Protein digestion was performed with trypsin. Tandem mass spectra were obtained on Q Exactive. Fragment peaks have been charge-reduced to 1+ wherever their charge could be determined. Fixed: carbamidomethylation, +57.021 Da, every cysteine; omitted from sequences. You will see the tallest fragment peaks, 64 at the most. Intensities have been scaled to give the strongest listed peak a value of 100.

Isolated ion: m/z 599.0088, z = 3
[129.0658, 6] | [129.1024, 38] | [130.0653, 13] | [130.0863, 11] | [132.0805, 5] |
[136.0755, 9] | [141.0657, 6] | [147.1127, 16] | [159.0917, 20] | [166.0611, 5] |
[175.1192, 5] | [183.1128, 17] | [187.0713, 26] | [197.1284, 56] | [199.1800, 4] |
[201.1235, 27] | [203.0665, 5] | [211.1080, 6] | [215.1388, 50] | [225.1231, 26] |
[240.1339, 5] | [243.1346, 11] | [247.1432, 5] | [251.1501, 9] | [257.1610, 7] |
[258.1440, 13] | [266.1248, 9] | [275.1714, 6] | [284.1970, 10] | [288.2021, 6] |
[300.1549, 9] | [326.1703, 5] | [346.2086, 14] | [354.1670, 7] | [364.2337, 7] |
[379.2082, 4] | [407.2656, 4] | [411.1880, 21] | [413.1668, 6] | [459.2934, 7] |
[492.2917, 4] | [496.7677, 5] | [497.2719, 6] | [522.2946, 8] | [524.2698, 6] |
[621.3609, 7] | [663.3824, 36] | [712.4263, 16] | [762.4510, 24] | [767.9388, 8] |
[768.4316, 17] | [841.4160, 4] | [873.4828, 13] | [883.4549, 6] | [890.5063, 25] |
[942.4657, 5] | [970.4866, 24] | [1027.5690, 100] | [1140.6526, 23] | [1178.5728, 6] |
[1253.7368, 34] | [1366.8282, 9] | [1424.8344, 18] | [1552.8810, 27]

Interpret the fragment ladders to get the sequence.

Since the precursor at m/z 599.0088 has charge 3+, its neutral mass is 1794.005 Da.

y ladder (C-terminus first), start = water + proton (19.018):
y1 147.1127: +128.0949 = K
y2 275.1714: +128.0587 = Q
y3 346.2086: +71.0372 = A
y4 459.2934: +113.0848 = L/I
y6 663.3824: +204.0890 = maybe F + G; order not shown
y7 762.4510: +99.0686 = V
y8 890.5063: +128.0553 = Q
y9 1027.5690: +137.0627 = H
y10 1140.6526: +113.0836 = L/I
y11 1253.7368: +113.0842 = L/I
y12 1366.8282: +113.0914 = L/I
y14 1552.8810: +186.0528 = maybe A + D, or E + G; order not shown
The last y ion falls 242.13 short of MH+, which corresponds to maybe E + L/I, or K + N; order not shown

Result: (242.13 Da)(186.0528 Da)LLLHQV(204.0890 Da)LAQK, incomplete where a mass is shown. Leu and Ile weigh the same, so both are written L.

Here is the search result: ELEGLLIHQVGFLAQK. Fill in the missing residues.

242.13 Da is EL, whose residues add up to 242.127.
186.0528 Da is EG, whose residues add up to 186.064.
204.0890 Da is GF, whose residues add up to 204.090.
Total: 1794.004 Da calculated, 1794.005 Da from the precursor.

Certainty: 0.99
Fragment matches: 129.1024 y1-H2O, 130.0863 y1-NH3, 147.1127 y1, 187.0713 internal EG, 215.1388 a2, 225.1231 b2-H2O, 243.1346 b2, 251.1501 internal IH, 257.1610 y2-H2O, 258.1440 y2-NH3, 266.1248 internal HQ, 275.1714 y2, 284.1970 internal GLL, 300.1549 internal LEG, 346.2086 y3, 354.1670 b3-H2O, 364.2337 internal LIH, 379.2082 internal IHQ, 411.1880 b4-H2O, 459.2934 y4, 492.2917 internal LIHQ, 524.2698 b5-H2O, 663.3824 y6, 712.4263 y13 2+, 762.4510 y7, 767.9388 y14-H2O 2+, 768.4316 y14-NH3 2+, 873.4828 y8-NH3, 890.5063 y8, 1027.5690 y9, 1140.6526 y10, 1253.7368 y11, 1366.8282 y12, 1552.8810 y14